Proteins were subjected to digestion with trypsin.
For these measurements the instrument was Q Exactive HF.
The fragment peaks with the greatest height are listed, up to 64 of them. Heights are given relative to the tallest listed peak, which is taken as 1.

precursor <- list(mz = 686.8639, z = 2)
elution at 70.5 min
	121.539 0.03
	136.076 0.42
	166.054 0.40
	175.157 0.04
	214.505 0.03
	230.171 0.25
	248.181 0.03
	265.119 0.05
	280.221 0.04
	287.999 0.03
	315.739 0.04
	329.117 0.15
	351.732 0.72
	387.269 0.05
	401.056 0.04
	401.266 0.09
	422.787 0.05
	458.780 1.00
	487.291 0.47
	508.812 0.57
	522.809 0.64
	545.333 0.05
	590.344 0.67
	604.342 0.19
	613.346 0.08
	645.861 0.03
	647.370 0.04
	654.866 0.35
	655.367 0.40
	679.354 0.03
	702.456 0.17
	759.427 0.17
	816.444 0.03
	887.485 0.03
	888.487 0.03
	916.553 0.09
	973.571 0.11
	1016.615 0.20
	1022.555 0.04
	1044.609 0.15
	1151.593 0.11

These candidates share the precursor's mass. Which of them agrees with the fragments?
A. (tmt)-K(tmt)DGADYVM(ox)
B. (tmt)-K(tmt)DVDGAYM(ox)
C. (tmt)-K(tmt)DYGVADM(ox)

Option B: (tmt)-K(tmt)DVDGAYM(ox).

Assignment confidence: confident
Marked peaks: immonium Y 136.076, y1 166.054, intact tag 230.171, y2-CH4SO 265.119, y2 329.117, b4++ 458.780, b5++ 487.291, b6++ 522.809, b7++ 604.342, precursor-CH4SO++ 654.866, precursor-CH4SO++ 13C 655.367, b2 702.456, b4 916.553, b5 973.571, a6 1016.615, b6 1044.609